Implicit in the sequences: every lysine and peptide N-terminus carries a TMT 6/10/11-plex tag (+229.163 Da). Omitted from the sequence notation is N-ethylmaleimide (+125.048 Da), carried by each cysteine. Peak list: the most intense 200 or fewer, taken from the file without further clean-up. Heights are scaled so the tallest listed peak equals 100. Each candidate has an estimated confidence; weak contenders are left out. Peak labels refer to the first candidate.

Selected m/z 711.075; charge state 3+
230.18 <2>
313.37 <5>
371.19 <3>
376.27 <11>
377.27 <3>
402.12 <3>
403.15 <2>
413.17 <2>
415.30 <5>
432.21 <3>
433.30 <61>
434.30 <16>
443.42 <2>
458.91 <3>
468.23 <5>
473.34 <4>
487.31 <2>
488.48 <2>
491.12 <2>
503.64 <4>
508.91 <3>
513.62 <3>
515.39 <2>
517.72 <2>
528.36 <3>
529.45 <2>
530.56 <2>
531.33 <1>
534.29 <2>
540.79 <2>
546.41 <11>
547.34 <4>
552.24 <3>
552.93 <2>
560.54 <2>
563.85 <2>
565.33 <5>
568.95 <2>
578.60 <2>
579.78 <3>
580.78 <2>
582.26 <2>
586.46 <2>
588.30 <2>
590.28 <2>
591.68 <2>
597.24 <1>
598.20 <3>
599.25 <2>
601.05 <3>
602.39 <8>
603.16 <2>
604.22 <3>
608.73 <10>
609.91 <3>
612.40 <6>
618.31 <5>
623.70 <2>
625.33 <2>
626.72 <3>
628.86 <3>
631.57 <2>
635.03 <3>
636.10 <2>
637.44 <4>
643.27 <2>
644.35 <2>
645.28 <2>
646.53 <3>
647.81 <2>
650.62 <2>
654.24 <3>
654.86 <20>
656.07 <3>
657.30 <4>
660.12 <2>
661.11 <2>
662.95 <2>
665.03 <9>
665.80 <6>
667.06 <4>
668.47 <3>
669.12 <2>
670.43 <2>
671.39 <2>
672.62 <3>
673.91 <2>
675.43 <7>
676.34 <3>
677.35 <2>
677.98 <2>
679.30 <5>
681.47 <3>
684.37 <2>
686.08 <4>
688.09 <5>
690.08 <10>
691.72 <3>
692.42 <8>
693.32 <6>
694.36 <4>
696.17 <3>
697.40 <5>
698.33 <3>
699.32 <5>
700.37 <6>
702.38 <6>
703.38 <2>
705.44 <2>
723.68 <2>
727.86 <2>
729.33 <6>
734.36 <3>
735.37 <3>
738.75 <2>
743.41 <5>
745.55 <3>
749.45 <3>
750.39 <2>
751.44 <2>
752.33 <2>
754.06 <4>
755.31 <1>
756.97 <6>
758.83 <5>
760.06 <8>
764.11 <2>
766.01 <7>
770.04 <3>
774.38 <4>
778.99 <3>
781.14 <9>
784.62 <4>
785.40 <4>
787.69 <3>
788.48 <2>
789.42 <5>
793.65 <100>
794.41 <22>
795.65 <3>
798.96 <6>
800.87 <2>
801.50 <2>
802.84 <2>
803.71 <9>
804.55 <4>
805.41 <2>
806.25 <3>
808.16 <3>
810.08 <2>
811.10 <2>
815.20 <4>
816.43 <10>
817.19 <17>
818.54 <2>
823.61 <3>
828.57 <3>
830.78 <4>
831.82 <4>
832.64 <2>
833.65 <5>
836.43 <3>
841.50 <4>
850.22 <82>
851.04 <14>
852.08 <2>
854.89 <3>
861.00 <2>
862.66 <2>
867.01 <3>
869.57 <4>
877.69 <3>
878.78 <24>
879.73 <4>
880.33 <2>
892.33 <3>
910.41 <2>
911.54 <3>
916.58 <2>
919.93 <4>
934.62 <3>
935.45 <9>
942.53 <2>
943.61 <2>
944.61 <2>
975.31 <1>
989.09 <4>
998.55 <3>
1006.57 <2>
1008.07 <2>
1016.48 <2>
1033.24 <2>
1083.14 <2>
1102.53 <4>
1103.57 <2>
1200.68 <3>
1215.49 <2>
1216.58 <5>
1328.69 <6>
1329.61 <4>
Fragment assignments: y1 (376.27) | y2 (433.30) | y3 (546.41) | y4 (675.43) | b6 (702.38) | b7 (789.42) | b10 (1102.53) | b11^2 (608.73) | b12 (1328.69) | b12^2 (665.03) | b14^2 (793.65) | b15^2 (850.22) | b16^2 or y15-H2O^2 (878.78) | y1 isotope (377.27) | y2 isotope (434.30) | y3 isotope (547.34) | y4 isotope (676.34) | b6 isotope (703.38) | b10 isotope (1103.57) | b12 isotope (1329.61)
ID: AGGLSSSPSEILQELGK
Estimated probability: 99%
Modifications: only the fixed ones | Calculated monoisotopic mass: 2130.1938 Da | Explained intensity: 37% | Bond coverage: 9 of 16 | From protein: Glutaminase kidney isoform, mitochondrial (Gls, D3Z7P3) | Residues: 69-85 | Organism: Mus musculus | Precursor neutral mass: 2130.203 Da | Residues whose order the peaks leave open: A1-S6, P8-E10

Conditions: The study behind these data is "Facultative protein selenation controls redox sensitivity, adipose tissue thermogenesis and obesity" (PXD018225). organism=Mus musculus. Tissue homogenized with TCEP and iodoacetamide or NEM alkylation, LysC/trypsin digestion, C18 SPE; nanoLC C18 180 min gradient, data-dependent MS/MS on Orbitrap (Fusion/Velos), some experiments with TMT SPS-MS3 quantitation. The proteins underwent trypsin digestion. The instrument was LTQ Orbitrap Velos, and the fragmentation method was CID. The fragment scans are low resolution (about ±0.5 m/z).